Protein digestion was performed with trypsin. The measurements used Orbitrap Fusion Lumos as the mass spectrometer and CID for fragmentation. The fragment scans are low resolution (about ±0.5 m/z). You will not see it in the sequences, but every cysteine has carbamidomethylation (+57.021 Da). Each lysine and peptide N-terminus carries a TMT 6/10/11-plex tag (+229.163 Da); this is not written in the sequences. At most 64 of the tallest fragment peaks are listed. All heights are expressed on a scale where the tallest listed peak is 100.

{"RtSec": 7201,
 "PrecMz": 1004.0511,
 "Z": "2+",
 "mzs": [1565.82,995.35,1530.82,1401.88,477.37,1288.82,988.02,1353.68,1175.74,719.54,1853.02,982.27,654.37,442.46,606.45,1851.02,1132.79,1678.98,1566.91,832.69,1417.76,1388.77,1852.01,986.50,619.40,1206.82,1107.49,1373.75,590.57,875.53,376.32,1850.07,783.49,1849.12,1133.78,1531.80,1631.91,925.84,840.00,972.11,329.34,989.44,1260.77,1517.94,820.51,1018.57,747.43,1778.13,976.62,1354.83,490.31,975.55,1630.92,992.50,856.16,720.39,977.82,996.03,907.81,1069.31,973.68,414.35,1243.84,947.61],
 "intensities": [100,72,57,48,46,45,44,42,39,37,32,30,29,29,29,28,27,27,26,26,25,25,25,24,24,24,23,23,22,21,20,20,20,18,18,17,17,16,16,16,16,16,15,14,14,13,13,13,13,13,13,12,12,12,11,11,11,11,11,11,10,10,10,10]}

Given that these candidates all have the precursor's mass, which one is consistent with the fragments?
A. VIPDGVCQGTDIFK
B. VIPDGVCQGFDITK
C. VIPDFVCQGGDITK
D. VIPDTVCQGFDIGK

Option C: VIPDFVCQGGDITK.

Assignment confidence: very strong, 99%
Marked peaks: 329.34 is b1+, 376.32 is y1+, 414.35 is a2+, 442.46 is b2+, 477.37 is y2+, 590.57 is y3+, 654.37 is b4+, 783.49 is b5-H2O+, 840.00 is y13++, 947.61 is y7+, 995.35 is p-H2O++, 1107.49 is y8+, 1206.82 is y9+, 1353.68 is y10+, 1354.83 is y10+ iso1, 1417.76 is b11+, 1530.82 is b12+, 1531.80 is b12+ iso1, 1565.82 is y12+, 1566.91 is y12+ iso1, 1631.91 is b13+, 1678.98 is y13+